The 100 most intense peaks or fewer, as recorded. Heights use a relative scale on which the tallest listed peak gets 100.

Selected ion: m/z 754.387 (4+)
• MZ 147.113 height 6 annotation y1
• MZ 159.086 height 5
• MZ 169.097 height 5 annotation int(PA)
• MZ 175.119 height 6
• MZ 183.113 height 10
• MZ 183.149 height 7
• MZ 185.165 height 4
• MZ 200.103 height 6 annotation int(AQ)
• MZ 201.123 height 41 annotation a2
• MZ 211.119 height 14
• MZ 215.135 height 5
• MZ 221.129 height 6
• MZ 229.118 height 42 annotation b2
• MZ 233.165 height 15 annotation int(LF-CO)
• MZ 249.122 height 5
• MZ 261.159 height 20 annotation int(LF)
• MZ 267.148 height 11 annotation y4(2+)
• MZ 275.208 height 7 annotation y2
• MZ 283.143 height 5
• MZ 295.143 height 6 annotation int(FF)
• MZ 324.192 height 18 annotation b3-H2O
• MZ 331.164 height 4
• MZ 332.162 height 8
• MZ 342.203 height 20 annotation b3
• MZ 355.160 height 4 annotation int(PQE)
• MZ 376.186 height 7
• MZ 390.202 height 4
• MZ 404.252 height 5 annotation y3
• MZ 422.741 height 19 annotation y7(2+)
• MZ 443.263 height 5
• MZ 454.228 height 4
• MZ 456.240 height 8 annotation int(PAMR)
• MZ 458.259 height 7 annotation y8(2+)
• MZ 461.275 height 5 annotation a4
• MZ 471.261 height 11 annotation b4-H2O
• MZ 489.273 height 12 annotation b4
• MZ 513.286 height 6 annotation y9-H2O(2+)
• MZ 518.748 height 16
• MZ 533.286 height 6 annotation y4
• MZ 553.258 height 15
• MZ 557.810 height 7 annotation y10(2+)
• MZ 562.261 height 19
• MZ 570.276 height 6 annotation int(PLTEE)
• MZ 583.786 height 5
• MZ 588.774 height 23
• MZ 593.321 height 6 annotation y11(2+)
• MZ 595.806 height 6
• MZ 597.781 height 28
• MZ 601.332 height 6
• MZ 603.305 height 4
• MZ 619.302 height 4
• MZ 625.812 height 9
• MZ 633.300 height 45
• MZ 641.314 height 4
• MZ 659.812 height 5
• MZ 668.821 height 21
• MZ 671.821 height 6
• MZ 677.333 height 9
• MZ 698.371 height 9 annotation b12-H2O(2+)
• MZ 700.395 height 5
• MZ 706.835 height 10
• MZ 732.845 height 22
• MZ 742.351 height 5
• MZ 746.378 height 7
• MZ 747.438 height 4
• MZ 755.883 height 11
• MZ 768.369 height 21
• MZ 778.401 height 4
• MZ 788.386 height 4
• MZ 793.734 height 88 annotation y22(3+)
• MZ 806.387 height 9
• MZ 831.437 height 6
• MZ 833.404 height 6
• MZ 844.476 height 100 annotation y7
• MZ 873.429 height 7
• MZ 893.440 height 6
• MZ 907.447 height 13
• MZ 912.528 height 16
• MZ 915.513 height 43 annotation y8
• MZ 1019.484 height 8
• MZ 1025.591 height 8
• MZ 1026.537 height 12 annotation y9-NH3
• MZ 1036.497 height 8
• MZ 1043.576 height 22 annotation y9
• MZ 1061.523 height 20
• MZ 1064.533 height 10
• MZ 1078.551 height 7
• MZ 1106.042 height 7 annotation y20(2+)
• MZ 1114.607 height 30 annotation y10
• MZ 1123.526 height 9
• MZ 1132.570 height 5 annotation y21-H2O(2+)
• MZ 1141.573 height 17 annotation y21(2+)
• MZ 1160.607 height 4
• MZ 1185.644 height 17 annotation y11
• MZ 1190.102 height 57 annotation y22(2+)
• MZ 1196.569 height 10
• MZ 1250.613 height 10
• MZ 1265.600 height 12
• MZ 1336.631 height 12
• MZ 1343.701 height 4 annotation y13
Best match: EVLFFPAMRPPQEESAAAQAPLTEEKK (0.99)
Mods: none
Elemental formula: C135H212N34O42S
Calculated mass: 3013.5219 Da
Intensity explained: 54%
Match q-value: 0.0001

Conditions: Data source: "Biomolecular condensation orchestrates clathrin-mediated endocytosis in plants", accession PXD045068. The sample under study is from Arabidopsis thaliana. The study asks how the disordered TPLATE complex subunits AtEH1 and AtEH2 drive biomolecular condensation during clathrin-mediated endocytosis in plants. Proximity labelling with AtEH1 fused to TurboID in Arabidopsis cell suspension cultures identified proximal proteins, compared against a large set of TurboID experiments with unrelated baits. Recorded for this sample: strain: PSB-D; material: cell suspension culture. The enzyme used for digestion was trypsin. MS instrument: Q Exactive.